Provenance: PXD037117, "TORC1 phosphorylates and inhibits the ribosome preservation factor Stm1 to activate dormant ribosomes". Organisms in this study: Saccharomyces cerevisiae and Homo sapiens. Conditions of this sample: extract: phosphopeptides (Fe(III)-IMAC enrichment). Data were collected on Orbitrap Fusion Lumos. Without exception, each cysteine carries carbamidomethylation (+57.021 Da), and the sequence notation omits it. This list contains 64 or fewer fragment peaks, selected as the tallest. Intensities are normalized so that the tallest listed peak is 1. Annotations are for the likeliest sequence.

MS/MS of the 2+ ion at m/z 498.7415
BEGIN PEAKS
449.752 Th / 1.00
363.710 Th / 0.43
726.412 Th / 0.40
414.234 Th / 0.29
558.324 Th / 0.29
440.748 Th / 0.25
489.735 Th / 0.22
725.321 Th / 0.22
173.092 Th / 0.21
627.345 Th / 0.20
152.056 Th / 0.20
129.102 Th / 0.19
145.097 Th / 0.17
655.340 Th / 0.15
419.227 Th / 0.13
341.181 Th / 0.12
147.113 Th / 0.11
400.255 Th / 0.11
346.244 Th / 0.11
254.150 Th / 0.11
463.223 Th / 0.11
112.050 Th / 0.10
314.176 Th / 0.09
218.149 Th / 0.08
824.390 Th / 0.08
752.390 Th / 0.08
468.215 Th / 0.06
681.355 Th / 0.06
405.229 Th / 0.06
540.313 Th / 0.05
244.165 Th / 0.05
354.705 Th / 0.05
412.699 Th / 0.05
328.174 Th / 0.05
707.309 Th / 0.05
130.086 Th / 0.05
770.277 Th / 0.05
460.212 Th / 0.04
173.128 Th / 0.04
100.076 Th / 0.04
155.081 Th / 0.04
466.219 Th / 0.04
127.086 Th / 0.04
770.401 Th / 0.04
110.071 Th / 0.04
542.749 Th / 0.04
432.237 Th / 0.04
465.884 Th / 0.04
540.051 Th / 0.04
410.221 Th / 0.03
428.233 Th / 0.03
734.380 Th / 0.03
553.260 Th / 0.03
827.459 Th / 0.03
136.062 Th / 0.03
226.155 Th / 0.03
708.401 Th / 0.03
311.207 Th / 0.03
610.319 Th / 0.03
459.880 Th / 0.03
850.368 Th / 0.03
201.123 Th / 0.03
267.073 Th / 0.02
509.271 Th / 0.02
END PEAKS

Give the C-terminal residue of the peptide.
Lysine (K)

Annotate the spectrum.
y_1 = 147.113, y_2 = 218.149, y_3 = 346.244, y_5 = 558.324, y_6 = 725.321, y_7 = 824.390, y_7^2+ = 412.699, y_8^2+ = 463.223, b_2 = 173.092, b_8 = 850.368, y_1-H2O = 129.102, y_1-NH3 = 130.086, y_2-NH3 = 201.123, y_5-H2O = 540.313, y_6-H3PO4 = 627.345, y_6-H2O = 707.309, y_6-H3PO4^2+ = 314.176, y_7-H3PO4 = 726.412, y_7-H3PO4^2+ = 363.710, y_8-H3PO4 = 827.459, y_8-H3PO4^2+ = 414.234, b_2-H2O = 155.081, b_3-H2O = 254.150, b_4-H3PO4 = 341.181, b_6-H3PO4 = 553.260, b_7-H3PO4 = 681.355, b_8-H3PO4 = 752.390, a_2 = 145.097, a_3 = 244.165, parent-H3PO4^2+ = 449.752, parent-H2O^2+ = 489.735, internal VS[+79.9663] = 267.073

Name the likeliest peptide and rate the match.
1. ATVS[+79.9663]PDKAK	99%

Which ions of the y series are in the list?
y1, y2, y3, y5, y6, y7 and y8.

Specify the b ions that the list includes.
b2 and b8.

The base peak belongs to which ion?
The peak at m/z 449.752 is parent-H3PO4^2+: the whole peptide after loss of phosphoric acid.

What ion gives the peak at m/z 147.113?
m/z 147.113 corresponds to y_1, i.e. the last residue (K), charge 1+.